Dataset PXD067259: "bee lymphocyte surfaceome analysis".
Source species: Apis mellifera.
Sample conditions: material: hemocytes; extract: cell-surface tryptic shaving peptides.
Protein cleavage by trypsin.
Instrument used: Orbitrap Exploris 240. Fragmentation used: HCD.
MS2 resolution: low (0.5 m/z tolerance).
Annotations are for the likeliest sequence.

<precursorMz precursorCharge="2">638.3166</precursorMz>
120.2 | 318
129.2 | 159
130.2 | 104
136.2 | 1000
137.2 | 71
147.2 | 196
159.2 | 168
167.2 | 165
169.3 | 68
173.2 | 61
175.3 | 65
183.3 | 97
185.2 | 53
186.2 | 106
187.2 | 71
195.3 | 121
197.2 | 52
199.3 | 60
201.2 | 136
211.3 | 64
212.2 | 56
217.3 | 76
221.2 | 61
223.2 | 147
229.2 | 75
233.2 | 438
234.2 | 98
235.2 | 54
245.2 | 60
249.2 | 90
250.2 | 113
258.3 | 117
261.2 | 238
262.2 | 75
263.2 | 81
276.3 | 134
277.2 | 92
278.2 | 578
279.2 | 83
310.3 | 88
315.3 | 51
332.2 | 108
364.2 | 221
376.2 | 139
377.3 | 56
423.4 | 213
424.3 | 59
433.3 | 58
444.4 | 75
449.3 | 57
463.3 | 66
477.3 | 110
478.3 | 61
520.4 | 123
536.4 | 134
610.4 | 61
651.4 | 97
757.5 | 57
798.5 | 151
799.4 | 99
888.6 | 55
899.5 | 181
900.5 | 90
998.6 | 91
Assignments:
m/z 147.2: y1 +K
m/z 276.3: y2 +E
m/z 423.4: y3 +F
m/z 536.4: y4 +L
m/z 651.4: y5 +D
m/z 798.5: y6 +F
m/z 899.5: y7 +T
m/z 998.6: y8 +V
m/z 278.2: b2 +YN
m/z 377.3: b3 +V
m/z 478.3: b4 +T
m/z 129.2: y1-H2O
m/z 258.3: y2-H2O
m/z 261.2: b2-NH3
m/z 250.2: a2
m/z 120.2: immonium F
m/z 424.3: y3 13C
m/z 799.4: y6 13C
m/z 900.5: y7 13C
Assignment: YNVTFDLFEK
Estimated probability: 99%
Modified residues: none | Chemical formula: C61H86N12O18 | Mass error: +0.3 ppm | Explained intensity: 37% | Backbone bonds with an ion: 8 of 9 | Protein match: Glutathione peroxidase (726269, A0A7M7L1N9) | Residues: 129-138 | Organism: Apis mellifera | Order taken from the database: Y1-N2